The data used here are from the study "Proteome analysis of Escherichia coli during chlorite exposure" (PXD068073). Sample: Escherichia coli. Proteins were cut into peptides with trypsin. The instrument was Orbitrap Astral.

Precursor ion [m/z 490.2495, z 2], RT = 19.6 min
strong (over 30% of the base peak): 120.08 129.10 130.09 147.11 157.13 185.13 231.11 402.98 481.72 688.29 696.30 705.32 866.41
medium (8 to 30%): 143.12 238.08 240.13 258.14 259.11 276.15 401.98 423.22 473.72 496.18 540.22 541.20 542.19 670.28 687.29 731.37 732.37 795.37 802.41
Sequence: IAVM[Oxidation]WSEK (0.98)
Modifications: oxidation on M4; Molecular formula: C44H70N10O13S; Calculated monoisotopic mass: 978.4845 Da; Mass error: -0.0 ppm; Explained intensity: 39%; Bonds covered: 5 of 7; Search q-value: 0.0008; Neutral mass: 978.484 Da
Fragment assignments: {"y(1) +K": 147.11, "y(2) +E": 276.15, "y(5) +M[Oxidation]WS": 696.30, "y(6) +V": 795.37, "y(7) +A": 866.41, "b(2) +IA": 185.13, "y(1)-H2O": 129.10, "y(1)-NH3": 130.09, "y(2)-H2O": 258.14, "y(6)-CH4SO": 731.37, "y(7)-CH4SO": 802.41, "a(2)": 157.13}